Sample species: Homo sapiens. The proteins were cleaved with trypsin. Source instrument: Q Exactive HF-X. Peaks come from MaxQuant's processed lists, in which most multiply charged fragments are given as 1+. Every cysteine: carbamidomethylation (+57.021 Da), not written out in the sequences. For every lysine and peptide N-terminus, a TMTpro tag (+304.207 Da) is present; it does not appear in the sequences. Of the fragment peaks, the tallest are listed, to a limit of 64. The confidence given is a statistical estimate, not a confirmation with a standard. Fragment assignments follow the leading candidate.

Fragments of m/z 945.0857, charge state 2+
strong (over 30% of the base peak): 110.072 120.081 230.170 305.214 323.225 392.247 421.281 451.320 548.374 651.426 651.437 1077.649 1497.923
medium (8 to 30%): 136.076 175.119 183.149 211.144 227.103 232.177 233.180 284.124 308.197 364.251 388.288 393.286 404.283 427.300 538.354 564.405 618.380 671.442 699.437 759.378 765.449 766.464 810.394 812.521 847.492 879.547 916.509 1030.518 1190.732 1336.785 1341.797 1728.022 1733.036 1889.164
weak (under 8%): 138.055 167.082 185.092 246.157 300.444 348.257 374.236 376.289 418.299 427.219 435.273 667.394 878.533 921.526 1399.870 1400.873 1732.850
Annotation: 451.320 = y1; 564.405 = y2; 651.437 = y3; 766.464 = y4; 879.547 = y5; 1077.649 = y7; 1190.732 = y8; 1400.873 = y10; 1497.923 = y11; 392.247 = b1; 699.437 = b4; 812.521 = b5; 364.251 = a1; 671.442 = a4; 1889.164 = precursor; 308.197 = internal PPI; 421.281 = internal PPIL; 427.219 = internal PTLD; 305.214 = cleaved tag
Leading candidate: SPPILPTLDSLK
ID confidence: confident, 99%
Competing matches: -
PTMs: only the fixed ones
Molecular formula: C75[13C]14H151N15[15N]4O24
Intensity explained: 50%
Bonds covered: 9 of 11
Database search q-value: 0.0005